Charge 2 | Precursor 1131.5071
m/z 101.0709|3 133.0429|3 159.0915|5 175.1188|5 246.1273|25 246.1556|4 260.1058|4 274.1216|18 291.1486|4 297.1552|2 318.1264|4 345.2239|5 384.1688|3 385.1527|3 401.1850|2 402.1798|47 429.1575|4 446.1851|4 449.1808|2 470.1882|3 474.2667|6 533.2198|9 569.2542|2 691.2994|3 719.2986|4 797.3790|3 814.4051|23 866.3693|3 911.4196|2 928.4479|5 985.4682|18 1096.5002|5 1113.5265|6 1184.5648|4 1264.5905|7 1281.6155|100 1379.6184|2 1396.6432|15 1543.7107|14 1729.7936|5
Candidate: C(cam)IQMWFDPAQGNPNEEVAR
Assignment confidence: 0.99
Other contenders: n/a
Mods: carbamidomethylation on C1
Monoisotopic mass: 2260.9994 Da
Error: +0.1 ppm
Explained intensity: 97%
Order not shown by the fragments: C1-I2, P13-E15
Interpreted peaks: 101.07 -> Q immonium, 133.04 -> a1, 159.09 -> W immonium, 175.12 -> y1, 246.13 -> a2, 246.16 -> y2, 260.11 -> QM internal, 274.12 -> b2, 297.16 -> PAQ internal, 318.13 -> MW internal, 345.22 -> y3, 384.17 -> b3-18, 385.15 -> b3-17, 402.18 -> b3, 446.19 -> QMW internal, 449.18 -> WFD internal, 470.19 -> PNEE internal, 474.27 -> y4, 533.22 -> b4, 569.25 -> PNEEV internal, 691.30 -> a5, 719.30 -> b5, 797.38 -> y7-17, 814.41 -> y7, 866.37 -> b6, 911.42 -> y8-17, 928.45 -> y8, 985.47 -> y9, 1096.50 -> y10-17, 1113.53 -> y10, 1184.56 -> y11, 1264.59 -> y12-17, 1281.62 -> y12, 1379.62 -> y13-17, 1396.64 -> y13, 1543.71 -> y14, 1729.79 -> y15

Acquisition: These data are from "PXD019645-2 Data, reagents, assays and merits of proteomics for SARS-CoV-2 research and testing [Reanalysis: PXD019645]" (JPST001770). Protein digestion was performed with trypsin. The data come from Orbitrap Fusion Lumos.